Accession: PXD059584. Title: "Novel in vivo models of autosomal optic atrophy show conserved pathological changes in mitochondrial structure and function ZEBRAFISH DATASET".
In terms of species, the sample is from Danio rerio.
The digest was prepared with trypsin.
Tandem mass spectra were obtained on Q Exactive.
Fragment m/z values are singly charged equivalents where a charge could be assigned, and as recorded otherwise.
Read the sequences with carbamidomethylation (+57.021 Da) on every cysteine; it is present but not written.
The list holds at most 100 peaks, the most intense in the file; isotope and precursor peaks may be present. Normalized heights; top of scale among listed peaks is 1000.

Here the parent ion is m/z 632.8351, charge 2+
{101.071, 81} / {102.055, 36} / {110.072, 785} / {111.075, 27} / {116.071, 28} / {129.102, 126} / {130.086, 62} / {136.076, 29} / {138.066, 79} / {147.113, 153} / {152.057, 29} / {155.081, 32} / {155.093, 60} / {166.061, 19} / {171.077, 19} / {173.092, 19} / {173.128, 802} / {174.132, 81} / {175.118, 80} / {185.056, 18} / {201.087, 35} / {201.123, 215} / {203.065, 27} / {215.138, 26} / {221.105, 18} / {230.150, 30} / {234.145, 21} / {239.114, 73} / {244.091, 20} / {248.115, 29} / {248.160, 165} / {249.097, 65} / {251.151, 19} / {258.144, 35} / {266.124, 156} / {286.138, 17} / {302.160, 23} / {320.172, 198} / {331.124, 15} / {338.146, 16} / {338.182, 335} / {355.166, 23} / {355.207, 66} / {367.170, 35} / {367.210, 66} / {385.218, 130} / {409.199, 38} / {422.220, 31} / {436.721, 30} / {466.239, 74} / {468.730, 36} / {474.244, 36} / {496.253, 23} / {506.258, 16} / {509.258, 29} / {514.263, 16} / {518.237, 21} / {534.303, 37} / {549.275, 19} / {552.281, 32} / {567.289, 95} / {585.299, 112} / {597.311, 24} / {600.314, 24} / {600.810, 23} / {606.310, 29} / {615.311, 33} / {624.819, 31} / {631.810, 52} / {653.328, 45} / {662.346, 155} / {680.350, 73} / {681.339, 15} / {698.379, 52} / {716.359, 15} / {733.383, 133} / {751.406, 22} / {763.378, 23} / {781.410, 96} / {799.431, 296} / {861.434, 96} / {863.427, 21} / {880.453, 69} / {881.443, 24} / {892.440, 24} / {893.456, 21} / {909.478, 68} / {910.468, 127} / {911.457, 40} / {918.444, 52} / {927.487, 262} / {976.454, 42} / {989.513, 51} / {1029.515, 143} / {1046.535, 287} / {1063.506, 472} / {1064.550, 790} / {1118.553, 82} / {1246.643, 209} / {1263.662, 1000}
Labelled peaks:
147.11  y_1+
248.16  y_2+
385.22  y_3+
514.26  y_4+
585.30  y_5+
698.38  y_6+
799.43  y_7+
927.49  y_8+
1064.55  y_9+
201.12  b_2+
338.18  b_3+
466.24  b_4+
567.29  b_5+
751.41  b_7+
880.45  b_8+
509.26  b_9++
1118.55  b_10+
129.10  y_1-H2O+
130.09  y_1-NH3+
230.15  y_2-H2O+
367.21  y_3-H2O+
496.25  y_4-H2O+
909.48  y_8-H2O+
910.47  y_8-NH3+
1046.54  y_9-H2O+
320.17  b_3-H2O+
549.28  b_5-H2O+
863.43  b_8-NH3+
173.13  a_2+
173.09  int(AE-CO)
201.09  int(AE)
215.14  int(TI)
221.11  int(HT-H2O)
239.11  int(HT)
251.15  int(LH)
266.12  int(HQ)
338.15  int(AEH)
367.17  int(HQT)
101.07  Q immonium
102.06  E immonium
110.07  H immonium
111.08  H immonium isotope
174.13  a_2+ isotope
Possible identities:
1. SLHQTIAEHTK, probability 99%
Mods: none
Theoretical neutral mass: 1263.6571 Da
Cleavages seen: 9 of 10
Protein: Annexin (anxa2a, Q804G9)
Protein's organism: Danio rerio